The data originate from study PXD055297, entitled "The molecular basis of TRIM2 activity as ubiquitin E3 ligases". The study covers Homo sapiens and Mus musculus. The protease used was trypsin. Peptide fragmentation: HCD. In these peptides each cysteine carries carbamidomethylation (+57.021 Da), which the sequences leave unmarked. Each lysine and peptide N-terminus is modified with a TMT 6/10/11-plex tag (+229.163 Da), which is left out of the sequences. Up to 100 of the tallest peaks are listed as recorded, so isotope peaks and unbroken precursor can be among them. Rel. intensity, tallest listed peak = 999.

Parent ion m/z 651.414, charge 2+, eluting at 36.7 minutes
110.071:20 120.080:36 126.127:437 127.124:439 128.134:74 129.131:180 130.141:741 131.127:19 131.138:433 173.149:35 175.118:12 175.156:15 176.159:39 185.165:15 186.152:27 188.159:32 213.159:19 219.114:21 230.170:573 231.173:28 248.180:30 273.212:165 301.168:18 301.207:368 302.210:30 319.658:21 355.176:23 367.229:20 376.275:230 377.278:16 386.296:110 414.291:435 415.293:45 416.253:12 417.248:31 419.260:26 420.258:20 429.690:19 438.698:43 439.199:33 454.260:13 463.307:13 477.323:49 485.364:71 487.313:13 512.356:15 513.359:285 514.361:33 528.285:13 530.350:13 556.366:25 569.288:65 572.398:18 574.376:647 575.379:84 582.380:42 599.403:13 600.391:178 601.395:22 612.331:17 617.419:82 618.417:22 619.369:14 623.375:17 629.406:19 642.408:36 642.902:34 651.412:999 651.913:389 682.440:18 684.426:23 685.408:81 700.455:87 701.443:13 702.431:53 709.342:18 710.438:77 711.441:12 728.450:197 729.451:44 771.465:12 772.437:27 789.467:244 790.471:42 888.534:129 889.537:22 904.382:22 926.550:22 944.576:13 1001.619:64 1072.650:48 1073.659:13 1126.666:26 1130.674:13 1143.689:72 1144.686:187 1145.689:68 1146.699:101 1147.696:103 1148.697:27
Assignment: ALVSQPTK [0.99]
Modifications: only the fixed ones
Elemental formula: C53[13C]8H106N12[15N]2O16
Calculated monoisotopic mass: 1300.8120 Da
Explained intensity: 83%
Cleavages seen: 7 of 7
From protein: Collagen alpha-1(XIV) chain (Col14a1, Q80X19)
Protein's organism: Mus musculus
Residues the ladder does not order: none
Assignments: 126.127: reporter, 127.124: reporter, 128.134: reporter, 129.131: reporter, 130.141: reporter, 131.138: reporter, 185.165: int LV-CO, 213.159: int LV, 230.170: whole tag, 231.173: whole tag isotope, 273.212: a1+, 301.207: b1+, 302.210: b1+ isotope, 376.275: y1+, 377.278: y1+ isotope, 386.296: a2+, 414.291: b2+, 415.293: b2+ isotope, 477.323: y2+, 485.364: a3+, 513.359: b3+, 514.361: b3+ isotope, 556.366: y3-H2O+, 572.398: a4+, 574.376: y3+, 575.379: y3+ isotope, 582.380: b4-H2O+, 600.391: b4+, 601.395: b4+ isotope, 642.408: p-H2O++, 651.412: p++, 651.913: p++ isotope, 684.426: y4-H2O+, 685.408: y4-NH3+, 700.455: a5+, 702.431: y4+, 710.438: b5-H2O+, 711.441: b5-H2O+ isotope, 728.450: b5+, 729.451: b5+ isotope, 772.437: y5-NH3+, 789.467: y5+, 790.471: y5+ isotope, 888.534: y6+, 889.537: y6+ isotope, 926.550: b7+, 1001.619: y7+